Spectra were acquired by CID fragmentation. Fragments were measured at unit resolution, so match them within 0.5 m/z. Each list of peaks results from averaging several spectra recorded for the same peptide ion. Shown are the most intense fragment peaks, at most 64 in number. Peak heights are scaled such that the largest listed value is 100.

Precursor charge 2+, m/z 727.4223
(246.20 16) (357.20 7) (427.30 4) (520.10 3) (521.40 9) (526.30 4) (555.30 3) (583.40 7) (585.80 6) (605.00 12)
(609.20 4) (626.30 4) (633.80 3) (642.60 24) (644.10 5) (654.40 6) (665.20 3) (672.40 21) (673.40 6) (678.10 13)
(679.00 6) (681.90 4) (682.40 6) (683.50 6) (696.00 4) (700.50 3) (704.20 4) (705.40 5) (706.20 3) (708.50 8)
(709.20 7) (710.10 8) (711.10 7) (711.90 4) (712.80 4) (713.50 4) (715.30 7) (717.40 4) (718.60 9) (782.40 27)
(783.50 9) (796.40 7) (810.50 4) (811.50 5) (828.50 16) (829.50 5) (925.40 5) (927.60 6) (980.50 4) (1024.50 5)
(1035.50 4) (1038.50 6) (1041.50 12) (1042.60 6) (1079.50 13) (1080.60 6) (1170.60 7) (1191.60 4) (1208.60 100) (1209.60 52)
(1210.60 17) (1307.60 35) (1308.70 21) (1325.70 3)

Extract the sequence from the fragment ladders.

Taking the precursor at m/z 727.4223 with its charge of 2+, we get a neutral mass of 1452.830 Da.

Reading from the C-terminal end, the y series starts at water plus a proton (19.018):
y2 246.20: +227.18 = tentatively A + R, or K/Q + V, or L/I + N, order unknown
y 672.40: +426.20 = unidentified residues
y 828.50: +156.10 = R
y 927.60: +99.10 = V
y 1041.50: +113.90 = N
y 1170.60: +129.10 = E
Last y ion to whole peptide (MH+): 283.24 = tentatively P + W, order unknown

Reading the b ions from the N-terminus, with a proton (1.007) as the start:
b 626.30: +625.29 = unidentified residues
b 782.40: +156.10 = R
b 980.50: +198.10 = tentatively P + T, or V + V, order unknown
b 1079.50: +99.00 = V
b 1208.60: +129.10 = E
b 1307.60: +99.00 = V
Last b -> MH+ - H2O (whole peptide): 128.23 = K/Q

Combined: {283.24}ENVR{198.10}VEV(K/Q). These steps give only the mass of each gap.

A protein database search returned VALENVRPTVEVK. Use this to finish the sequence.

VAL weighs 283.190, for the gap of 283.24.
PT weighs 198.100, for the gap of 198.10.
Whole peptide: calculated 1452.830 Da, measured 1452.830.

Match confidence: 0.99
Peak assignments: y2+ = 246.20, y3-H2O+ = 357.20, y9++ = 521.40, y10++ = 585.80, b11++ = 605.00, b6-NH3+ = 609.20, b6+ = 626.30, y11++ = 642.60, y6+ = 672.40, y6+ iso1 = 673.40, y12++ = 678.10, precursor-H2O++ = 718.60, b7+ = 782.40, b7+ iso1 = 783.50, y7-H2O+ = 810.50, y7-NH3+ = 811.50, y7+ = 828.50, y7+ iso1 = 829.50, y8+ = 927.60, b9+ = 980.50, y9-NH3+ = 1024.50, y9+ = 1041.50, y9+ iso1 = 1042.60, b10+ = 1079.50, b10+ iso1 = 1080.60, y10+ = 1170.60, b11-NH3+ = 1191.60, b11+ = 1208.60, b11+ iso1 = 1209.60, b12+ = 1307.60, b12+ iso1 = 1308.70